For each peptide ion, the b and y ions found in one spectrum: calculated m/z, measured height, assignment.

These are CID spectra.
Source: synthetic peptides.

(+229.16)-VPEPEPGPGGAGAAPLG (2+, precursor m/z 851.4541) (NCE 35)
mz = 286.176, y = 31, label = y3
mz = 329.239, y = 9, label = b1
mz = 357.213, y = 10, label = y4
mz = 485.272, y = 4, label = y6
mz = 555.334, y = 16, label = b3
mz = 556.309, y = 7, label = y7
mz = 613.330, y = 2, label = y8
mz = 767.405, y = 4, label = y10
mz = 781.429, y = 58, label = b5
mz = 824.426, y = 2, label = y11
mz = 921.479, y = 45, label = y12
mz = 935.504, y = 5, label = b7
mz = 1089.578, y = 4, label = b9
mz = 1146.599, y = 4, label = b10
mz = 1147.574, y = 15, label = y14
mz = 1217.636, y = 14, label = b11
mz = 1274.658, y = 2, label = b12
mz = 1345.695, y = 22, label = b13
mz = 1373.670, y = 12, label = y16
mz = 1416.732, y = 100, label = b14

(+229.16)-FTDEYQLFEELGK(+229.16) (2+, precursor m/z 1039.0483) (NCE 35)
mz = 376.276, y = 11, label = y1
mz = 377.239, y = 12, label = b1
mz = 433.297, y = 28, label = y2
mz = 478.286, y = 7, label = b2
mz = 546.381, y = 30, label = y3
mz = 593.313, y = 100, label = b3
mz = 675.424, y = 29, label = y4
mz = 722.356, y = 36, label = b4
mz = 804.466, y = 27, label = y5
mz = 885.419, y = 24, label = b5
mz = 951.535, y = 52, label = y6
mz = 1013.478, y = 49, label = b6
mz = 1064.619, y = 35, label = y7
mz = 1126.562, y = 43, label = b7
mz = 1192.677, y = 18, label = y8
mz = 1273.630, y = 24, label = b8
mz = 1355.741, y = 27, label = y9
mz = 1402.673, y = 24, label = b9
mz = 1484.783, y = 61, label = y10
mz = 1531.715, y = 27, label = b10
mz = 1599.810, y = 10, label = y11
mz = 1644.799, y = 17, label = b11
mz = 1700.858, y = 14, label = y12
mz = 1701.821, y = 15, label = b12

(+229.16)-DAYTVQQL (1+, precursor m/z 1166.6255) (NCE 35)
mz = 345.197, y = 9, label = b1
mz = 388.219, y = 5, label = y3
mz = 416.234, y = 15, label = b2
mz = 579.298, y = 41, label = b3
mz = 680.345, y = 61, label = b4
mz = 751.398, y = 14, label = y6
mz = 779.414, y = 81, label = b5
mz = 822.436, y = 3, label = y7
mz = 907.472, y = 100, label = b6
mz = 1035.531, y = 95, label = b7

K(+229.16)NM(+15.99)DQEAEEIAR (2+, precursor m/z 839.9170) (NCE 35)
mz = 246.156, y = 2, label = y2
mz = 359.240, y = 21, label = y3
mz = 472.308, y = 15, label = b2
mz = 488.283, y = 31, label = y4
mz = 530.749, y = 1, label = y9^2
mz = 531.758, y = 4, label = b7^2
mz = 596.279, y = 4, label = b8^2
mz = 604.267, y = 6, label = y10^2
mz = 617.325, y = 6, label = y5
mz = 619.344, y = 7, label = b3
mz = 660.801, y = 13, label = b9^2
mz = 661.288, y = 8, label = y11^2
mz = 688.362, y = 23, label = y6
mz = 717.343, y = 12, label = b10^2
mz = 734.370, y = 89, label = b4
mz = 752.861, y = 17, label = b11^2
mz = 817.405, y = 19, label = y7
mz = 862.429, y = 5, label = b5
mz = 945.464, y = 100, label = y8
mz = 991.472, y = 15, label = b6
mz = 1060.491, y = 6, label = y9
mz = 1062.509, y = 4, label = b7
mz = 1191.551, y = 20, label = b8
mz = 1207.526, y = 11, label = y10
mz = 1320.594, y = 20, label = b9
mz = 1321.569, y = 14, label = y11
mz = 1433.678, y = 6, label = b10
mz = 1504.715, y = 19, label = b11

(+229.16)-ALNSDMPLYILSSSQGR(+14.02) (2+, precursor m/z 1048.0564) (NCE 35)
mz = 301.207, y = 3, label = b1
mz = 414.291, y = 8, label = b2
mz = 461.247, y = 1, label = y4
mz = 528.334, y = 9, label = b3
mz = 548.279, y = 3, label = y5
mz = 615.366, y = 5, label = b4
mz = 635.311, y = 8, label = y6
mz = 730.393, y = 100, label = b5
mz = 748.395, y = 13, label = y7
mz = 861.434, y = 46, label = b6
mz = 958.487, y = 4, label = b7
mz = 1024.542, y = 11, label = y9
mz = 1071.571, y = 15, label = b8
mz = 1137.626, y = 3, label = y10
mz = 1234.679, y = 70, label = y11
mz = 1347.718, y = 20, label = b10
mz = 1365.719, y = 82, label = y12
mz = 1460.802, y = 11, label = b11
mz = 1480.746, y = 7, label = y13
mz = 1547.834, y = 3, label = b12
mz = 1567.778, y = 10, label = y14
mz = 1681.821, y = 13, label = y15
mz = 1794.906, y = 8, label = y16
mz = 1906.978, y = 2, label = b16

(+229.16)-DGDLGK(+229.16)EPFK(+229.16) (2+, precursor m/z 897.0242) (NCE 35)
mz = 345.197, y = 9, label = b1
mz = 376.276, y = 17, label = y1
mz = 402.219, y = 3, label = b2
mz = 517.246, y = 45, label = b3
mz = 522.808, y = 2, label = b6^2
mz = 523.344, y = 3, label = y2
mz = 553.852, y = 2, label = y5^2
mz = 582.363, y = 6, label = y6^2
mz = 587.329, y = 6, label = b7^2
mz = 620.397, y = 63, label = y3
mz = 630.330, y = 6, label = b4
mz = 635.856, y = 2, label = b8^2
mz = 638.905, y = 99, label = y7^2
mz = 687.351, y = 6, label = b5
mz = 696.419, y = 2, label = y8^2
mz = 709.390, y = 6, label = b9^2
mz = 724.929, y = 100, label = y9^2
mz = 749.440, y = 11, label = y4
mz = 1044.609, y = 17, label = b6
mz = 1106.697, y = 4, label = y5
mz = 1163.719, y = 12, label = y6
mz = 1173.652, y = 46, label = b7
mz = 1276.803, y = 38, label = y7
mz = 1391.830, y = 1, label = y8
mz = 1417.773, y = 6, label = b9
mz = 1448.851, y = 12, label = y9

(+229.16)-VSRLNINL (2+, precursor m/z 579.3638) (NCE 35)
mz = 246.145, y = 8, label = y2
mz = 329.239, y = 4, label = b1
mz = 359.229, y = 32, label = y3
mz = 400.253, y = 20, label = b5^2
mz = 456.795, y = 24, label = b6^2
mz = 513.817, y = 100, label = b7^2
mz = 572.372, y = 8, label = b3
mz = 586.356, y = 4, label = y5
mz = 799.499, y = 36, label = b5
mz = 829.489, y = 16, label = y7
mz = 912.583, y = 8, label = b6

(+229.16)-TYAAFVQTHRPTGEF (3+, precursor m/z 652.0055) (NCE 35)
mz = 331.218, y = 4, label = b1
mz = 422.209, y = 9, label = y7^2
mz = 472.733, y = 6, label = y8^2
mz = 494.281, y = 2, label = b2
mz = 536.762, y = 6, label = y9^2
mz = 550.251, y = 28, label = y5
mz = 565.318, y = 11, label = b3
mz = 586.296, y = 15, label = y10^2
mz = 624.832, y = 17, label = b9^2
mz = 636.355, y = 47, label = b4
mz = 659.831, y = 4, label = y11^2
mz = 695.349, y = 4, label = y12^2
mz = 702.883, y = 100, label = b10^2
mz = 706.352, y = 30, label = y6
mz = 751.409, y = 2, label = b11^2
mz = 783.424, y = 72, label = b5
mz = 801.933, y = 2, label = b12^2
mz = 812.399, y = 2, label = y14^2
mz = 830.444, y = 9, label = b13^2
mz = 843.411, y = 36, label = y7
mz = 882.492, y = 28, label = b6
mz = 894.965, y = 38, label = b14^2
mz = 944.458, y = 32, label = y8
mz = 1010.551, y = 11, label = b7
mz = 1072.517, y = 19, label = y9
mz = 1111.599, y = 6, label = b8
mz = 1171.585, y = 2, label = y10